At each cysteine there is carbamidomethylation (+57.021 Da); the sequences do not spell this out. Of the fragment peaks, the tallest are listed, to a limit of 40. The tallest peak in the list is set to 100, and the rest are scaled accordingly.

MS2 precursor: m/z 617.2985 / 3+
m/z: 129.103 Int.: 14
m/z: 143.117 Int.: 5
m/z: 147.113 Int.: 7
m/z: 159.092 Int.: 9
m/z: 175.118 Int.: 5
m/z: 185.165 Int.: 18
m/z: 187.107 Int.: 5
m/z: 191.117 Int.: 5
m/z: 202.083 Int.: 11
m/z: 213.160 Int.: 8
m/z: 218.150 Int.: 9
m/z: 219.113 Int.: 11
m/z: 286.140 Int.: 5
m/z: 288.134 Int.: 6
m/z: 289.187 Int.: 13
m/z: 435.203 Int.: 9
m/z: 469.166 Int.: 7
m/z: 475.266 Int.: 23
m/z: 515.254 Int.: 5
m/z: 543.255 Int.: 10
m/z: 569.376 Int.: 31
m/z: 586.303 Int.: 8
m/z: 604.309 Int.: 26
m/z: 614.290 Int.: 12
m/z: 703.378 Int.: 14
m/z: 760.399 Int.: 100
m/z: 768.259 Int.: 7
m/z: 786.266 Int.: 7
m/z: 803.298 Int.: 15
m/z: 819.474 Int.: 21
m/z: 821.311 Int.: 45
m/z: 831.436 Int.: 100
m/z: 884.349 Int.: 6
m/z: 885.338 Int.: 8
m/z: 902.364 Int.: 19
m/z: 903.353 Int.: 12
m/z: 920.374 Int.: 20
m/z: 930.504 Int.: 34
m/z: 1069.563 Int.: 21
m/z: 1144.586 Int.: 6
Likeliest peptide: SNGSGTMADVVAGVEWAAK (secure)
Molecular formula: C78H124N22O28S | Monoisotopic mass: 1848.8676 Da | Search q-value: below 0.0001 | Protein: Uncharacterized protein (SMACR_01351, A0A8S8ZR45) | Position in protein: 251-269
Peaks accounted for: 129.103 (y1-H2O) | 147.113 (y1) | 159.092 (W immonium) | 202.083 (b2) | 218.150 (y2) | 286.140 (ADV internal) | 289.187 (y3) | 475.266 (y4) | 586.303 (y5-H2O) | 604.309 (y5) | 703.378 (y6) | 760.399 (y7) | 803.298 (b9-H2O) | 821.311 (b9) | 831.436 (y8) | 902.364 (b10-H2O) | 903.353 (b10-NH3) | 920.374 (b10) | 930.504 (y9)

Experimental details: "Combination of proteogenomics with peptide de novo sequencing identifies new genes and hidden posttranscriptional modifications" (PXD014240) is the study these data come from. The sample was taken from Sordaria macrospora. Conditions of this sample: strain: R19027 (wild type); genotype: wild type; genome: PRJNA391581; material: mycelium; time: 7 days; medium: BMM liquid medium; method: trypsin digestion, pH 8. The peptides come from proteins digested with trypsin.